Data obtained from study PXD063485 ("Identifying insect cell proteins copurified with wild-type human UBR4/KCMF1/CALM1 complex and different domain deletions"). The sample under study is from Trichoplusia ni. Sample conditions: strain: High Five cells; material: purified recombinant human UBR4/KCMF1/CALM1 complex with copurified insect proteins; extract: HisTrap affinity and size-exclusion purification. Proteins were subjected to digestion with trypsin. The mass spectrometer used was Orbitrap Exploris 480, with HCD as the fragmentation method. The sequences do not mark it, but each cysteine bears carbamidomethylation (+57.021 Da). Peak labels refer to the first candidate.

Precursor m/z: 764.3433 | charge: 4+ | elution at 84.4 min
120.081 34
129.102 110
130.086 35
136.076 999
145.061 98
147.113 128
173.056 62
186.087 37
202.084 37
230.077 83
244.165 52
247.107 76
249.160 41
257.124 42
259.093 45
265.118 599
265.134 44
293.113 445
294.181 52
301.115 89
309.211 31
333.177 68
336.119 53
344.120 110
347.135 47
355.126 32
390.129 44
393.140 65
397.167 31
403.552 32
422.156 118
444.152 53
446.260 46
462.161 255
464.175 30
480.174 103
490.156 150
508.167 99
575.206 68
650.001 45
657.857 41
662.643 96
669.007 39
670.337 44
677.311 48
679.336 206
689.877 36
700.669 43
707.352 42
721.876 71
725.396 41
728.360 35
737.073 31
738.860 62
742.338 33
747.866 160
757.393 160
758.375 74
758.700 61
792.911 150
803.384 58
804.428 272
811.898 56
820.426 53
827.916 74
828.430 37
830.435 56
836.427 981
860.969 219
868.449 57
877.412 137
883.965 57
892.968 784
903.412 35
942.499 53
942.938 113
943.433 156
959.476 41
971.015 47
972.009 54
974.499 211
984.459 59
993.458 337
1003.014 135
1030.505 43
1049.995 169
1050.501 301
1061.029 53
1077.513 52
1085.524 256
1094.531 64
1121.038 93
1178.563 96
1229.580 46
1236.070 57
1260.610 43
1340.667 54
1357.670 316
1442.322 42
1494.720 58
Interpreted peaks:
| m/z | ion |
|---|---|
| 136.076 | imm. Y |
| 265.118 | a2 |
| 293.113 | b2 |
| 993.458 | y16++ |
| 1357.670 | y11 |
| 1050.501 | y17++ isotope |
| 1085.524 | y18++ |
| 679.336 | y11++ |
| 1049.995 | y17++ |
| 747.866 | y12++ |
| 943.433 | y15++ isotope |
| 877.412 | y14++ |
| 147.113 | y1 |
| 422.156 | b3 |
| 942.938 | y15++ |
| 129.102 | y1-H2O |
| 662.643 | y16+++ |
| 1121.038 | y19++ |
| 301.115 | internal-DNA |
| 230.077 | internal-DN |
| 393.140 | internal-YDN |
| 738.860 | y12-H2O++ |
| 984.459 | y16-H2O++ |
| 803.384 | y13-NH3++ |
| 1494.720 | y12 |
| 811.898 | y13++ |
| 294.181 | y2 |
| 259.093 | internal-EE |
| 670.337 | y11-H2O++ |
| 1260.610 | y10 |
| 257.124 | internal-NAA |
| 959.476 | y7 |
| 202.084 | internal-DN-CO |
| 186.087 | internal-NA |
| 130.086 | y1-NH3 |
| 120.081 | imm. F |
| 397.167 | internal-MQH |
| 464.175 | internal-YDNA |
Top hit: YEEYDNAALTMMQHPTEAWREGHFK
Posterior probability: 0.99
Modified residues: none; Bond coverage: 15 of 24; Protein match: Clathrin heavy chain (LOC113493842, A0A7E5VH70); Location: 1375-1399; Taxon: Trichoplusia ni; Measured neutral mass: 3053.344 Da